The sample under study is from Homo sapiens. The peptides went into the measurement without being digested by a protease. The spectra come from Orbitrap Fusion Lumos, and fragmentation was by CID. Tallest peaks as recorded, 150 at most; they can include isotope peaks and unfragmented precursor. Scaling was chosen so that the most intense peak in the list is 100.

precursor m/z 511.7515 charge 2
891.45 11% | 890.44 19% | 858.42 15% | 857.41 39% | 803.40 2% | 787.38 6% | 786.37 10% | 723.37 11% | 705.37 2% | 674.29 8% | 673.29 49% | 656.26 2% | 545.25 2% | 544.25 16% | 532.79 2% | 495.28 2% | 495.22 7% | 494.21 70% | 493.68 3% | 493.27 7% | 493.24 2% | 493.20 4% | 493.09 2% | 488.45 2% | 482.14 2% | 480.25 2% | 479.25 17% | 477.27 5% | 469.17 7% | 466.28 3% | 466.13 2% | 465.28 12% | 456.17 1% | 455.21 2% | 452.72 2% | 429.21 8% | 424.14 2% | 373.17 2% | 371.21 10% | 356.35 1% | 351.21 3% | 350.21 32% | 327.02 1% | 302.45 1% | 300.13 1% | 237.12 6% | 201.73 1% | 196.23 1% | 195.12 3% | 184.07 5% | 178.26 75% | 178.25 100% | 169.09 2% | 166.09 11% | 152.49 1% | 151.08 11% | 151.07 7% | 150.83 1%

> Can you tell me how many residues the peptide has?
The peptide has 9 residues.

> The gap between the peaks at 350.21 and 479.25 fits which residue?
Gap 129.04: glutamate (E), residue mass 129.04.

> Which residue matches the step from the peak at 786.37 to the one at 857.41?
The gap is 71.04, which matches alanine (A), residue mass 71.04.

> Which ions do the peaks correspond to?
y1 = 166.09, y2 = 237.12, y3 = 350.21, y4 = 479.25, y6 = 723.37, b3 = 300.13, b5 = 544.25, b6 = 673.29, b7 = 786.37, b8 = 857.41, y6-H2O = 705.37, b6-NH3 = 656.26, y3 13C = 351.21, y4 13C = 480.25, b5 13C = 545.25, b6 13C = 674.29, b7 13C = 787.38, b8 13C = 858.42

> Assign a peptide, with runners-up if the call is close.
GQNPFELAF, near certain, 99%

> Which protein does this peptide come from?
MAP kinase-interacting serine/threonine-protein kinase 2 (MKNK2, Q9HBH9), residues 18 to 26.